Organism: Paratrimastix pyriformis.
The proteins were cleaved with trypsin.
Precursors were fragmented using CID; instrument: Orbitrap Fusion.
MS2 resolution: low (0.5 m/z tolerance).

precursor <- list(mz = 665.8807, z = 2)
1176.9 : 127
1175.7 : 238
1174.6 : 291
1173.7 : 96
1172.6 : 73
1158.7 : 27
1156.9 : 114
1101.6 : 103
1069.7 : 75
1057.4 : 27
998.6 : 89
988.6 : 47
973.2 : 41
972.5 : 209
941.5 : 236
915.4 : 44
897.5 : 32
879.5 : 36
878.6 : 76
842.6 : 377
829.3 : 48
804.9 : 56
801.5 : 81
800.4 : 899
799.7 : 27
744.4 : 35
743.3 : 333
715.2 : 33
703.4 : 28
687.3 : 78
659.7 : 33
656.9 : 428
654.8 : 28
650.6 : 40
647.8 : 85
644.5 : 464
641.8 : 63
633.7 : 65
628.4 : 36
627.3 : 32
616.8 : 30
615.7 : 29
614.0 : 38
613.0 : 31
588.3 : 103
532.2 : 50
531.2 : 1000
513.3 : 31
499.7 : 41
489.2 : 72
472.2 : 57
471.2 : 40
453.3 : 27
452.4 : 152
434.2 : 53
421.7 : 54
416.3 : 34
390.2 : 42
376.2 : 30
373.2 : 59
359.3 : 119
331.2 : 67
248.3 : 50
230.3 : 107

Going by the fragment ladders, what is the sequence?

Precursor: m/z 665.8807; charge: 2+; neutral mass: 1329.747 Da.

y series, C-terminal residue first, counted from water plus a proton (19.018):
y? 390.2: +371.2 = unidentified residues
y? 489.2: +99.0 = V
y? 588.3: +99.1 = V
y? 687.3: +99.0 = V
y? 800.4: +113.1 = L/I
y? 915.4: +115.0 = D
y? 972.5: +57.1 = G
The last y ion falls 358.3 short of MH+, which corresponds to E with the terminal +229.16

b series, read from the N-terminus, starting from a proton (1.007):
b1 359.3: +358.3 = E with the terminal +229.16
b2 416.3: +57.0 = G
b3 531.2: +114.9 = D
b4 644.5: +113.3 = L/I
b5 743.3: +98.8 = V
b6 842.6: +99.3 = V
b7 941.5: +98.9 = V
b8 998.6: +57.1 = G
b9 1069.7: +71.1 = A
Mass difference, last b ion to MH+ minus H2O: 243.0 = perhaps D + Q, or E + N, or G + W, or R + S (order unknown)

From these steps alone: (+229.16)-EGDLVVVGA[243.0]. Leu and Ile weigh the same, so both are written L.

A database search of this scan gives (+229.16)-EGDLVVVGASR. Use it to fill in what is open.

243.0: SR, 243.133 by calculation
Whole peptide: calculated 1329.746 Da, measured 1329.747.

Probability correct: 99%
What each peak is: 331.2 (a1) | 359.3 (b1) | 373.2 (y4-NH3) | 390.2 (y4) | 416.3 (b2) | 471.2 (y5-H2O) | 472.2 (y5-NH3) | 489.2 (y5) | 513.3 (b3-H2O) | 531.2 (b3) | 532.2 (b3 isotope) | 588.3 (y6) | 644.5 (b4) | 656.9 (parent-H2O^2) | 687.3 (y7) | 743.3 (b5) | 744.4 (b5 isotope) | 800.4 (y8) | 801.5 (y8 isotope) | 842.6 (b6) | 897.5 (y9-H2O) | 915.4 (y9) | 941.5 (b7) | 972.5 (y10) | 998.6 (b8) | 1069.7 (b9)